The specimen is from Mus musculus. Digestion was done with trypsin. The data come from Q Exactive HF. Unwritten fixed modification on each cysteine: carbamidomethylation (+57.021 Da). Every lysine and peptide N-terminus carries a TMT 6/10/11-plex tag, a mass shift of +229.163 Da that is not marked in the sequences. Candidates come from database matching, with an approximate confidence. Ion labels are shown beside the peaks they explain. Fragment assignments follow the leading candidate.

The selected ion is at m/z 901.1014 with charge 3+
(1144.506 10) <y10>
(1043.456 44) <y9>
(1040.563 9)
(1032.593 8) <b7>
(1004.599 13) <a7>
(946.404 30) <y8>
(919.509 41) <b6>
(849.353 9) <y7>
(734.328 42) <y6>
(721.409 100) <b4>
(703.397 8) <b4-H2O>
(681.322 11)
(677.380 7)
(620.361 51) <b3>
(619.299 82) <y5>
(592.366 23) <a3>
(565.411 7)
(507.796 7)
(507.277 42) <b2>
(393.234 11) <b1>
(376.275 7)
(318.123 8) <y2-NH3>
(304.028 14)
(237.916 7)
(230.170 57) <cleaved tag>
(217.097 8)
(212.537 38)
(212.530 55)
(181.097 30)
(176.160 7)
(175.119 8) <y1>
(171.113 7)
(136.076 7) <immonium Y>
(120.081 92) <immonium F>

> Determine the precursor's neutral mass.
It comes to 2700.282 Da, via (m/z − 1.00728) × 3.

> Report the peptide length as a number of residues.
It contains 21 residues.

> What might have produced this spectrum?
YNLTPTIFFCATPPDDGNLCR
Conf.: 99%

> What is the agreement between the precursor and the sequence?
Theory gives m/z 901.1032; the error is then -2.0 ppm.

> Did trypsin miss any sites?
Count: 0.

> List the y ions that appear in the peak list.
y1, y5, y6, y7, y8, y9 and y10.